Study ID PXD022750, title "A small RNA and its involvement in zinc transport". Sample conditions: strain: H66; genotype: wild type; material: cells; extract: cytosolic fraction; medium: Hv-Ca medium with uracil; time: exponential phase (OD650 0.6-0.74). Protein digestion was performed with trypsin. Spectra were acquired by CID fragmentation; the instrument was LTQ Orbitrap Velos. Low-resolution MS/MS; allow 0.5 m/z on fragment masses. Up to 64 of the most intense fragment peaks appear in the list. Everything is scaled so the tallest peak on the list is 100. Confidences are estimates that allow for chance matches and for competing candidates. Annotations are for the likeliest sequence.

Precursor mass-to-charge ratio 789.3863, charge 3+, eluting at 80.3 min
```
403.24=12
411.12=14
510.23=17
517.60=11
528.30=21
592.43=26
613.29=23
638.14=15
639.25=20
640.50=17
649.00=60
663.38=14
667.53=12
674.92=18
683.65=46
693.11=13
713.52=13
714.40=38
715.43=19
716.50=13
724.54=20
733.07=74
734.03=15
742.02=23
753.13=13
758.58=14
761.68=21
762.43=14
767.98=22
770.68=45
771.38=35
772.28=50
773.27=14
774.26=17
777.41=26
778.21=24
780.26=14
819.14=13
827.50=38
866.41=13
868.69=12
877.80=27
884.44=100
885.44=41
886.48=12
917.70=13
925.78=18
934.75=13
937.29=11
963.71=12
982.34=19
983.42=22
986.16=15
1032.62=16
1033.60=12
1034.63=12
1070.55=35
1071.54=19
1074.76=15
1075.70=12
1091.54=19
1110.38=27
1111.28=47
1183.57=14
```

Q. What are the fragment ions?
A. y(5) at 613.29; y(6) +T at 714.40; y(7) +I at 827.50; y(8) +G at 884.44; y(9) +V at 983.42; y(10) +S at 1070.55; b(12)^2+ at 649.00; b(14)^2+ +SV at 742.02; b(15)^2+ +G at 770.68; b(19)^2+ at 963.71; y(8)-H2O at 866.41; b(14)-H2O^2+ at 733.07; b(11)^2+ or y(11)^2+ at 592.43; b(11) or y(11) at 1183.57; y(6) isotope at 715.43; y(8) isotope at 885.44; y(10) isotope at 1071.54

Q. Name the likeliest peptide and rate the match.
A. {"NAVEGHLSNFNISVGITDGFM(+15.99)K": "high"}

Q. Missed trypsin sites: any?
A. Count: 0.

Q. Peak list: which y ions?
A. y5, y6, y7, y8, y9 and y10.